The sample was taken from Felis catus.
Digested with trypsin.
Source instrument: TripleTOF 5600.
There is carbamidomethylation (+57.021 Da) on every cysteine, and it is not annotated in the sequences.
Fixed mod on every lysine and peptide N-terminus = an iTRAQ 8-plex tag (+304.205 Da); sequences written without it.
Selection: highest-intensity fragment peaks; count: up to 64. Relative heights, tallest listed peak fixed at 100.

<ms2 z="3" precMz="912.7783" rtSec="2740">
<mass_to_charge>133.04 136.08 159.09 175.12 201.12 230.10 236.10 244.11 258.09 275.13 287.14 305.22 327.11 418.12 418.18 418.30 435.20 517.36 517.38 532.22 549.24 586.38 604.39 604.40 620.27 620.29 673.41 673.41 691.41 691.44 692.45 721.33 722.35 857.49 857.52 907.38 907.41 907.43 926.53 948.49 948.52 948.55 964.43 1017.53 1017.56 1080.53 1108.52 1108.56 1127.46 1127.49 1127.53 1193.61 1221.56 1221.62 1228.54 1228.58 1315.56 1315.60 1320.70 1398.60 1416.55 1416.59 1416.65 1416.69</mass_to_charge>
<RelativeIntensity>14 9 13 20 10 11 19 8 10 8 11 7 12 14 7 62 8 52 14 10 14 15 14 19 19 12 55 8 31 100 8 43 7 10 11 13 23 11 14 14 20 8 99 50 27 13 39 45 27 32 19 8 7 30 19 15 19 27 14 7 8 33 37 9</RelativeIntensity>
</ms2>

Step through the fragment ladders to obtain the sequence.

The neutral mass is 2735.313 Da for the 3+ precursor at m/z 912.7783.

In the y series, reading runs from the C-terminus and begins at water plus a proton (19.018):
y1 175.12: +156.10 = R
y3 435.20: +260.08 = a mass that would fit E + M
y4 549.24: +114.04 = N
y5 620.27: +71.03 = A
y6 721.33: +101.06 = T
y7 907.41: +186.08 = W
y8 964.43: +57.02 = G
y9 1127.49: +163.06 = Y
y10 1228.54: +101.05 = T
y11 1315.56: +87.02 = S
From the final y ion to the full peptide (MH+): 1420.76 = an unread stretch

b series read N-terminus first; origin at a proton (1.007):
b1 418.30: +417.29 = L/I with the terminal +304.21
b2 517.36: +99.06 = V
b3 604.40: +87.04 = S
b4 691.44: +87.04 = S
b6 948.52: +257.08 = a mass that would fit C(+57.02) + P
b7 1108.56: +160.04 = C(+57.02)
b9 1320.70: +212.14 = a mass that would fit L/I + V

Across the two ladders, b 1320.70 to the complement of y 1315.56: 101.07 = T

The steps fix LVSS<257.08>C<212.14>TSTYGWTAN<260.08>R, where a mass stands for residues that they leave open. Each L may be isoleucine.

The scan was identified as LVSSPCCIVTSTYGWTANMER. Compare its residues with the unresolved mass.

Gap 257.08 -> PC[Carbamidomethyl] (257.083)
Gap 212.14 -> IV (212.152)
Gap 260.08 -> ME (260.083)
Total: 2735.302 Da calculated, 2735.313 Da from the precursor.

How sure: confident, 99%
Explained peaks:
mz,ion
691.44,b4
964.43,y8
418.30,b1
517.36,b2
1108.56,b7
721.33,y6
1416.65,y12
1127.49,y9
1221.62,b8
907.41,y7
948.52,b6
175.12,y1
1315.56,y11
604.40,b3
1228.54,y10
620.27,y5
586.38,b3-H2O
549.24,y4
418.12,PCC internal
133.04,C(cam) immonium
1320.70,b9
159.09,W immonium
287.14,y2-NH3
230.10,PC-CO internal
258.09,PC internal
201.12,VT internal
532.22,y4-NH3
136.08,Y immonium
435.20,y3
244.11,GW internal
673.41,b4-H2O
275.13,y4++
418.18,y3-NH3
1398.60,y12-H2O